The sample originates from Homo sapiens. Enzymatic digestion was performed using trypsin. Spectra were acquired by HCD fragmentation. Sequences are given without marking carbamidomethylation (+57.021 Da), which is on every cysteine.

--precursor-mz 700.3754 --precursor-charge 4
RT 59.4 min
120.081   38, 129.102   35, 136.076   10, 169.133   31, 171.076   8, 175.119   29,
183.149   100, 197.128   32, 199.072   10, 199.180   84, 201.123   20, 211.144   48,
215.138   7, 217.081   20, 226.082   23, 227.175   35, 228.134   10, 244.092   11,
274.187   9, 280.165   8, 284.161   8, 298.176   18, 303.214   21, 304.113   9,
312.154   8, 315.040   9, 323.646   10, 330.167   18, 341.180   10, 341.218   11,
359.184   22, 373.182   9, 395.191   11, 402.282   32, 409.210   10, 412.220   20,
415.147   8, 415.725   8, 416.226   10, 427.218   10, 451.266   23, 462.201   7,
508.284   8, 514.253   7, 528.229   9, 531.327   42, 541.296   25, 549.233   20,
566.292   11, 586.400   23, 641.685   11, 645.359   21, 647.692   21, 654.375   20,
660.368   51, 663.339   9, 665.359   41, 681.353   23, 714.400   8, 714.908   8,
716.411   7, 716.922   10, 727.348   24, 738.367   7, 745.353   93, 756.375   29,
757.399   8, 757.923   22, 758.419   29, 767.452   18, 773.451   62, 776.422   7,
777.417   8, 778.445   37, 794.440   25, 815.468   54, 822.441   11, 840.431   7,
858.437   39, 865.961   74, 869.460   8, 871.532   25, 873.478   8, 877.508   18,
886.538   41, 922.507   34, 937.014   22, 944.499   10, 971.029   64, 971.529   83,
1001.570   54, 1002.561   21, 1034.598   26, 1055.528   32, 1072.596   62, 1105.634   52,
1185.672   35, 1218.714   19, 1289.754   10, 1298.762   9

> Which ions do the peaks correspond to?
745.353 [b7+] | 971.529 [y17++ isotope] | 865.961 [y15++] | 971.029 [y17++] | 773.451 [y6+] | 1072.596 [y9+] | 1001.570 [y8+] | 660.368 [y5+] | 531.327 [y4+] | 886.538 [y7+] | 858.437 [b8+] | 129.102 [y1-H2O+] | 1185.672 [y10+] | 922.507 [y16++] | 402.282 [y3+] | 758.419 [y13++ isotope] | 794.440 [b8-CH4SO+] | 727.348 [b7-H2O+] | 681.353 [b7-CH4SO+] | 757.923 [y13++] | 647.692 [y17+++] | 303.214 [y2+] | 549.233 [b5+] | 298.176 [int(PLS)] | 330.167 [int(LSE)] | 822.441 [y14++] | 427.218 [int(PLSE)] | 323.646 [b6++] | 1298.762 [y11+] | 373.182 [b7++] | 304.113 [int(SES)] | 714.908 [y12++ isotope] | 280.165 [int(PLS-H2O)] | 714.400 [y12++] | 312.154 [int(LSE-H2O)] | 284.161 [int(SPV)] | 840.431 [b8-H2O+] | 462.201 [b4+] | 514.253 [int(PLSES)]

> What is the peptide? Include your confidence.
GM[Oxidation]KESPVIPLSESELLADILEEVRK (prob. 99%)

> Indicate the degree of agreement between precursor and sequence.
The expected m/z is 700.3769, making the error -2.1 ppm.